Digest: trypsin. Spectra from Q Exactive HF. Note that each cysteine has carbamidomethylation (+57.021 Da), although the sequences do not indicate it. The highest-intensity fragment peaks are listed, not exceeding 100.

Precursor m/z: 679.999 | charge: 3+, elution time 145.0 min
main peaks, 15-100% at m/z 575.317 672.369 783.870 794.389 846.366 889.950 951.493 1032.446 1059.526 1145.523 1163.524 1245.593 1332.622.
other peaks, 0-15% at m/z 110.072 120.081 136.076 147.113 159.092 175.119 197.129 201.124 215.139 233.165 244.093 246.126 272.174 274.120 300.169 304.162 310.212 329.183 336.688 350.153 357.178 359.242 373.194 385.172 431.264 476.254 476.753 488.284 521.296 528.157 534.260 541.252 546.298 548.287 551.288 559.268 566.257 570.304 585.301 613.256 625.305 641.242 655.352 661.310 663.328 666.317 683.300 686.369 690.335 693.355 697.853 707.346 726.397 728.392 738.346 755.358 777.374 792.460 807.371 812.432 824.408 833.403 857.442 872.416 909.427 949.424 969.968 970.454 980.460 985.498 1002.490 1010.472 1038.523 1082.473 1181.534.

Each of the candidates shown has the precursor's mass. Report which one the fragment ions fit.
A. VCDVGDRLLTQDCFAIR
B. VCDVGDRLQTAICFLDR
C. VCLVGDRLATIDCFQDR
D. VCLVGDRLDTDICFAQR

Answer: D

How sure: 99%
Ions assigned: {"889.950": "y15(2+)", "783.870": "y13(2+)", "794.389": "y6", "833.403": "y14(2+)", "1010.472": "y8", "697.853": "y11(2+)", "969.968": "y16(2+)", "909.427": "y7", "120.081": "Imm-F", "175.119": "y1", "777.374": "y6-NH3", "824.408": "y14-H2O(2+)", "755.358": "y12(2+)", "373.194": "b3"}
Probably co-isolated: GADIVNHSWGGSWPSEALR/3 at m/z 680.33, with b3 244.093, b4 357.178, y3 359.242, y4 488.284, y5 575.317, y6 672.369, b7 707.346, b9 980.460, y10 1059.526, b12 1181.534